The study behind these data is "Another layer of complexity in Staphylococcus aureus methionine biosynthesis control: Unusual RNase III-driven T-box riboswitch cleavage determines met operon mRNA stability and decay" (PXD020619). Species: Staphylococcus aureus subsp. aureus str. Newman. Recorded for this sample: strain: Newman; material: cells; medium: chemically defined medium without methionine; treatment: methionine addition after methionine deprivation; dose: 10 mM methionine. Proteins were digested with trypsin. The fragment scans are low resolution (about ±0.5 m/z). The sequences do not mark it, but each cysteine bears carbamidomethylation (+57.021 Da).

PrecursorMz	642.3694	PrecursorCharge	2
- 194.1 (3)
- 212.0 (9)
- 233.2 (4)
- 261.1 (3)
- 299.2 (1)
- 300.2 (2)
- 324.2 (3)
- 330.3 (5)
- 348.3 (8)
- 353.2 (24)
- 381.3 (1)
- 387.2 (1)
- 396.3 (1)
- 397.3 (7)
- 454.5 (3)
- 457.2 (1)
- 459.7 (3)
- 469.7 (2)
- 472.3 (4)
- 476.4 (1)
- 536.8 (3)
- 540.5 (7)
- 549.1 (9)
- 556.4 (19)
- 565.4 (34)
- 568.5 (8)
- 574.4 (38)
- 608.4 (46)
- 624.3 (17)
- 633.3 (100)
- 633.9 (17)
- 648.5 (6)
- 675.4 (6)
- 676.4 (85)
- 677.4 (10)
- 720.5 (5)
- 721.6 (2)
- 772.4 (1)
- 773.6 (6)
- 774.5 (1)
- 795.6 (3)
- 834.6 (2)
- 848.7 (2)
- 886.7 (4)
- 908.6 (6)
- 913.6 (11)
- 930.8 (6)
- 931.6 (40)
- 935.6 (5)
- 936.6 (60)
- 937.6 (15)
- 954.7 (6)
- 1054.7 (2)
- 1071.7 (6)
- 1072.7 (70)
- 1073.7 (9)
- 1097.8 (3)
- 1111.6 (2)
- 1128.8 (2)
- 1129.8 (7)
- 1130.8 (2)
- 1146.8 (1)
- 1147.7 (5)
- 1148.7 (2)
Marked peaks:
- 348.3: y3
- 608.4: y5
- 931.6: y8
- 1097.8: y9
- 353.2: b3
- 676.4: b6
- 773.6: b7
- 936.6: b8
- 1072.7: b9
- 1129.8: b10
- 565.4: b10(2+)
- 194.1: y2-18
- 330.3: y3-18
- 720.5: y6-17
- 913.6: y8-18
- 1054.7: b9-18
- 1111.6: b10-18
- 556.4: b10-18(2+)
- 648.5: a6
- 908.6: a8
- 633.3: parent-18(2+)
- 677.4: b6 M+1
- 721.6: y6-17 M+1
- 774.5: b7 M+1
- 937.6: b8 M+1
- 1073.7: b9 M+1
- 1130.8: b10 M+1
Best candidate: SVR[Label:13C(6)15N(4)]PPEPYK[Label:13C(6)15N(2)]GK[Label:13C(6)15N(2)]
Posterior probability: 0.99
Molecular formula: C39[13C]18H92N8[15N]8O16; Theoretical neutral mass: 1282.7244 Da; Matched intensity: 75%; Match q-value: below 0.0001; Neutral mass: 1282.724 Da; Order not fixed by the main ion series: S1-V2, P4-E6